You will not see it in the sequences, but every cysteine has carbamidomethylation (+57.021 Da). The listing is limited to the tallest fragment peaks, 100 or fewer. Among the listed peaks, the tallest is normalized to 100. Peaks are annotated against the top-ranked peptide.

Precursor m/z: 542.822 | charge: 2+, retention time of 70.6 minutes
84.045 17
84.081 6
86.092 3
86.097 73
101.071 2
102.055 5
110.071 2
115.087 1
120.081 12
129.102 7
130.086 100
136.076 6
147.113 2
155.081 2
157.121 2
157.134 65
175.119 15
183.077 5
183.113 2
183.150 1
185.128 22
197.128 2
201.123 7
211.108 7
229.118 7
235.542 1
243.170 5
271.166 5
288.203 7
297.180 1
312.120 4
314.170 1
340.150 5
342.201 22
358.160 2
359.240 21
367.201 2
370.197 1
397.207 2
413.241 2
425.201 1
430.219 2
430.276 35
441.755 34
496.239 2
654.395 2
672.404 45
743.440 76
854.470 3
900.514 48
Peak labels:
- y1, 175.119
- y2, 288.203
- y6, 672.404
- y8, 900.514
- b2, 185.128
- b4, 413.241
- y6-18, 654.395
- y8-18^2, 441.755
- a2, 157.134
- int VT-18, 183.113
- int VT, 201.123
- int VE-18, 211.108
- int VE, 229.118
- int LVE, 342.201
- imm E-18, 84.045
- imm L/I, 86.097
- imm E, 102.055
Best match: ALVEVTPSLR
Confidence: probable, 90%
Mods: none
Chemical formula: C48H85N13O15
Source protein: Phosphatidylinositol-specific phospholipase C, X domain containing 1 (Plcxd1, D3Z5Z4)
Protein positions: 112-121
Species: Mus musculus
Order taken from the database: A1-L2, V3-E4, V5-S8

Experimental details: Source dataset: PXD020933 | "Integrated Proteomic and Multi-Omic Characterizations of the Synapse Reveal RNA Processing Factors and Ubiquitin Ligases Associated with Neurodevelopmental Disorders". Organisms in this study: Homo sapiens and Mus musculus. Sample details: material: fetal cortex; time: third trimester; extract: postsynaptic density fraction. The digesting enzyme was trypsin. Data were collected with HCD fragmentation on Q Exactive.